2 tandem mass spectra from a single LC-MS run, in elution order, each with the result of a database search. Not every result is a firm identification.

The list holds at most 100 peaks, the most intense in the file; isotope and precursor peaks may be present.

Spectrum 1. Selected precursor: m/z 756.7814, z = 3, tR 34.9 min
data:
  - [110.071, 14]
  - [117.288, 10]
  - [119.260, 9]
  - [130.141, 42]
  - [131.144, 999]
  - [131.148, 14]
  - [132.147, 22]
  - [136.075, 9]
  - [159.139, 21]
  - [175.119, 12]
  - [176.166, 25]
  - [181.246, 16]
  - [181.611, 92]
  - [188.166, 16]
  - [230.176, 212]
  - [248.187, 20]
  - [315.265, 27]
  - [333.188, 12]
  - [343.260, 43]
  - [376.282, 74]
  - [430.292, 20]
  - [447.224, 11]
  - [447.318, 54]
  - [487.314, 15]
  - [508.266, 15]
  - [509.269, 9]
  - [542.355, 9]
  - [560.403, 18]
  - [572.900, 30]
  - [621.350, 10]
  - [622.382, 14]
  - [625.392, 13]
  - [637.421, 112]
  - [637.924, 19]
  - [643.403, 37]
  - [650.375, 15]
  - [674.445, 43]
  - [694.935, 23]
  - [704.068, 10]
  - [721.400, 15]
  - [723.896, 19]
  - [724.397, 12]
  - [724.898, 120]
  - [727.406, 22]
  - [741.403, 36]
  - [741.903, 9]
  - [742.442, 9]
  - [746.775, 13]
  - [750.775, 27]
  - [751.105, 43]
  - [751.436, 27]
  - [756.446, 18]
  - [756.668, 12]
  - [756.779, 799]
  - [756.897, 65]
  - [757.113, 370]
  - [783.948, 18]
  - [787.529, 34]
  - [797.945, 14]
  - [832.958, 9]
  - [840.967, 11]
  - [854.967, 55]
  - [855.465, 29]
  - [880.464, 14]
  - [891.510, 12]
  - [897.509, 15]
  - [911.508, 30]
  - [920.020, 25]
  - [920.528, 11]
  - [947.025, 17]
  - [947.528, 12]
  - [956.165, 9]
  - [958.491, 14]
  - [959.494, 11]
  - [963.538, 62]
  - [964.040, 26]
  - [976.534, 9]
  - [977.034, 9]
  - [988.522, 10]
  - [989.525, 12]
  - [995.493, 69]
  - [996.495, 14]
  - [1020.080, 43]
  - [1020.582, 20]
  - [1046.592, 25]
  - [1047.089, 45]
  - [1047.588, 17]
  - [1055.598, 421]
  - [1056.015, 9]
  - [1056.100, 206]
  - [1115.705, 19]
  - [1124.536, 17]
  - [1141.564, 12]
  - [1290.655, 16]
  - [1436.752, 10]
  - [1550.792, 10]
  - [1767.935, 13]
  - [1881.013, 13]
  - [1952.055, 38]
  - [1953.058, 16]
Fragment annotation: y1 at 376.282, y2 at 447.318, y3 at 560.403, y4 at 674.445, y5 at 787.529, y6^2+ at 572.900, y7^2+ at 637.421, y8^2+ at 694.935, y11^2+ at 891.510, y12^2+ at 920.020, y13^2+ at 963.538, b1 at 343.260, b2 at 430.292, b3 at 487.314, b4 at 650.375, b6 at 880.464, b7 at 995.493, b8 at 1124.536, b9^2+ at 741.403, b10^2+ at 797.945, b11^2+ at 854.967, b12^2+ at 911.508, b13^2+ at 947.025, a1 at 315.265, a4 at 622.382, parent-18^3+ at 750.775, parent-17^3+ at 751.105, parent^3+ at 756.779, Y immonium at 136.075, tag reporter at 130.141, tag reporter at 131.144, tag reporter at 131.148, tag reporter isotope at 132.147, y7^2+ isotope at 637.924, b9^2+ isotope at 741.903, parent-17^3+ isotope at 751.436, parent^3+ isotope at 757.113, b11^2+ isotope at 855.465, y12^2+ isotope at 920.528, b13^2+ isotope at 947.528, y13^2+ isotope at 964.040, b7 isotope at 996.495
Assignment: (+229.16)-LSGYTEDEK(+229.16)LNIAK(+229.16) - 99%
Neutral mass: 2267.322 Da; Stretches of unproven order: T5-E6

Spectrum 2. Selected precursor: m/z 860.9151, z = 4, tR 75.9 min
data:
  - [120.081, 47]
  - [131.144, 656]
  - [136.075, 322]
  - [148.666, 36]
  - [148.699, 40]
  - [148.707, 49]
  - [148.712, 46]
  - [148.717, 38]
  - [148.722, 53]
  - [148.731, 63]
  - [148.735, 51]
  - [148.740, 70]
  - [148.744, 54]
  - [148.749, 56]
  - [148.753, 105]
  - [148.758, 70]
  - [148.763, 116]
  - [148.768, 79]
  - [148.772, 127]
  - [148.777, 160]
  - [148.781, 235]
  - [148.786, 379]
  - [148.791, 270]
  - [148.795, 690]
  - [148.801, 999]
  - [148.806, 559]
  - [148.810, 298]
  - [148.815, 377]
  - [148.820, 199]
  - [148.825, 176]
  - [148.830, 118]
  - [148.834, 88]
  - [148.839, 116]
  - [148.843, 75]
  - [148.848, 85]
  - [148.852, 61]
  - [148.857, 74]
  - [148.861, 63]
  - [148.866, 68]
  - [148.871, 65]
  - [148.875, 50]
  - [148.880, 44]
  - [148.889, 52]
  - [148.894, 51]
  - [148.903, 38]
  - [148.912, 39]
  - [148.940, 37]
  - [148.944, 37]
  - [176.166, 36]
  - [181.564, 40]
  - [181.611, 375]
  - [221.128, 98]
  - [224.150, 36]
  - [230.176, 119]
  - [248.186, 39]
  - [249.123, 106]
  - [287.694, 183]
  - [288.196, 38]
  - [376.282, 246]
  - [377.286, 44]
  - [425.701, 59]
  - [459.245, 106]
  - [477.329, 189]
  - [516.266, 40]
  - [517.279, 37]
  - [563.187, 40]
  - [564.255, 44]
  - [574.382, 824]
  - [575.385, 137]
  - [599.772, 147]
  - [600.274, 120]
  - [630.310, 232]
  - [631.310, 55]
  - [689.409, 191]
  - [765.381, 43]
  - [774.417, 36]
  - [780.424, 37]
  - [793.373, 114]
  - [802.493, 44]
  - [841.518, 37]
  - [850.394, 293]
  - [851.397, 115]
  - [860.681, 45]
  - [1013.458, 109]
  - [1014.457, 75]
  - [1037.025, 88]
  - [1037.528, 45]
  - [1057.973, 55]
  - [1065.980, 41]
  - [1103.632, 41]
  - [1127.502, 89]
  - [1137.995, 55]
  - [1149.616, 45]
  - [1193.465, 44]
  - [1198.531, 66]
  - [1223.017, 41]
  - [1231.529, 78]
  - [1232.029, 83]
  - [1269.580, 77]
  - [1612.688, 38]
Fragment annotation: y1 at 376.282, y2 at 477.329, y3 at 574.382, y3^2+ at 287.694, y4 at 689.409, y5 at 802.493, y8 at 1103.632, b3 at 459.245, b4 at 516.266, b5 at 630.310, b6 at 793.373, b7 at 850.394, b8 at 1013.458, b9 at 1127.502, b10 at 1198.531, b11 at 1269.580, a6 at 765.381, Y immonium at 136.075, tag reporter at 131.144, y3^2+ isotope at 288.196, y1 isotope at 377.286, y3 isotope at 575.385, b5 isotope at 631.310, b7 isotope at 851.397, b8 isotope at 1014.457
Assignment: (+229.16)-GGDGNYGYNAATEEYGNM(+15.99)IDMGILDPTK(+229.16) - 75%; or (+229.16)-GGDGNYGYNAATEEYGNMIDM(+15.99)GILDPTK(+229.16) - 25%
Neutral mass: 3439.631 Da

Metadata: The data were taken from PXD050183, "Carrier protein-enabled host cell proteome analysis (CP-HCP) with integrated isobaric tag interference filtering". This one is from Escherichia coli. Digested with trypsin. Recorded with HCD fragmentation (instrument: Orbitrap Fusion).